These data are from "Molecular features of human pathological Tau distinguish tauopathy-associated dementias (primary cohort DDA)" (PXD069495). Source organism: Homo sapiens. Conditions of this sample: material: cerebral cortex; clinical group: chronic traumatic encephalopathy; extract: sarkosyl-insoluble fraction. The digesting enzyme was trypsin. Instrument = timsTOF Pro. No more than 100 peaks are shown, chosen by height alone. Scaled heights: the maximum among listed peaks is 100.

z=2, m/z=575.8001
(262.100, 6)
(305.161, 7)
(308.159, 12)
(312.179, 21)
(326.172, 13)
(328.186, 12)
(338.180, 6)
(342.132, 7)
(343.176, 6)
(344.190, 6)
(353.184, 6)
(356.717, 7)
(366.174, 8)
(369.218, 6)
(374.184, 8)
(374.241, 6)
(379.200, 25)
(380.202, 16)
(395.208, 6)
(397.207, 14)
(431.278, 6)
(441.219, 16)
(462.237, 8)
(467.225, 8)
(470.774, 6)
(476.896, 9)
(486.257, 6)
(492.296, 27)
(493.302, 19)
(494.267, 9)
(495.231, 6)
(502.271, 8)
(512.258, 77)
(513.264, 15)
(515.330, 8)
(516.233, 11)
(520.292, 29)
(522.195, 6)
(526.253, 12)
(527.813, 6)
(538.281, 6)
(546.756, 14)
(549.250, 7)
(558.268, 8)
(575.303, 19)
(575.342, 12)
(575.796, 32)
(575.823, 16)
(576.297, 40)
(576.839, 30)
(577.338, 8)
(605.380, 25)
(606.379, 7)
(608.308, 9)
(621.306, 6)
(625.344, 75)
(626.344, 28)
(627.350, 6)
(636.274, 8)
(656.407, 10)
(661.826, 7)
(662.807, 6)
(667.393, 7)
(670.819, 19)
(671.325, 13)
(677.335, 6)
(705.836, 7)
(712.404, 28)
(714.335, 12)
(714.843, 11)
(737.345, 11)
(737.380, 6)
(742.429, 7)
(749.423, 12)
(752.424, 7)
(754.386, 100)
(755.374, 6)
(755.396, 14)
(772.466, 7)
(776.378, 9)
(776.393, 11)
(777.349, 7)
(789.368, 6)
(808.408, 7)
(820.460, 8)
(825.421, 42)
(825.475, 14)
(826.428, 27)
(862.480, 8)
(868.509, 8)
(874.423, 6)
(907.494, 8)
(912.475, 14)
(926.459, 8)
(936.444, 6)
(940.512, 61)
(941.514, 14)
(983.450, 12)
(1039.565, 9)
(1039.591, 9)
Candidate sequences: {"(pyro)-QLTAELAEHR": "firm, 99%"}
PTMs: cyclisation to pyroglutamate on the N-terminus
Backbone bonds with an ion: 8 of 9
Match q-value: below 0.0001
Protein: PH and SEC7 domain-containing protein 2 (PSD2, Q9BQI7)
Protein positions: 669-678
Taxon: Homo sapiens
Neutral mass: 1149.586 Da
Order not shown by the fragments: H9-R10
Peak annotations: 312.179 y(2)+ | 441.219 y(3)+ | 512.258 y(4)+ | 625.344 y(5)+ | 754.386 y(6)+ | 825.421 y(7)+ | 926.459 y(8)+ | 1039.565 y(9)+ | 326.172 b(3)+ | 397.207 b(4)+ | 526.253 b(5)+ | 495.231 y(4)-NH3+ | 608.308 y(5)-NH3+ | 808.408 y(7)-NH3+ | 308.159 b(3)-H2O+ | 379.200 b(4)-H2O+ | 575.796 p++ | 513.264 y(4)+ isotope | 576.297 p++ isotope | 626.344 y(5)+ isotope | 627.350 y(5)+ 2nd isotope | 755.396 y(6)+ isotope | 826.428 y(7)+ isotope